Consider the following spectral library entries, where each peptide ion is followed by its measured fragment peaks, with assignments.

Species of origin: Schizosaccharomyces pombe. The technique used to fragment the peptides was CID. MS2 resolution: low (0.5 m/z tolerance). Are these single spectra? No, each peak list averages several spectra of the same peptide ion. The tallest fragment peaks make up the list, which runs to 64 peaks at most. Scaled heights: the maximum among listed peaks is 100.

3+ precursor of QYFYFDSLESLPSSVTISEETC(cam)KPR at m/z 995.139
439.3 6 b3
585.3 13 b4-NH3
732.2 9
774.6 9
796.2 100 y14(2+)
796.5 17
846.2 23 b6-H2O
847.3 8
848.3 8
852.4 29 y15(2+)
853.5 14
856.2 6
895.9 45
896.4 53 y16(2+)
898.0 10
905.8 6
915.1 8
933.5 8
951.2 6 b7
951.9 19
953.6 6
960.1 94
960.7 94 y17(2+)
961.3 26
961.6 13
974.3 19
977.3 33
978.2 11
983.7 27
1006.4 11 y8
1016.9 17 y18(2+)
1028.2 6
1029.1 14
1046.5 6 b8-H2O
1052.5 12
1060.5 73 y19(2+)
1061.5 26
1064.6 10 b8
1109.2 9 y20-H2O(2+)
1109.9 9
1118.2 85 y20(2+)
1119.2 33
1147.4 6
1175.4 9 b9-H2O
1176.5 9
1177.2 7
1182.7 12 y21-H2O(2+)
1186.7 8
1191.8 93 y21(2+)
1192.7 20
1198.6 9
1220.7 7 y10
1246.0 6
1264.5 8
1273.2 50 y22(2+)
1273.7 22
1274.7 6
1320.4 7
1347.0 64 y23(2+)
1347.7 13 b23-H2O(2+)
1357.5 14
1358.5 11
1590.7 11 y14
1591.8 10 y14 M+1
Confidence: 99%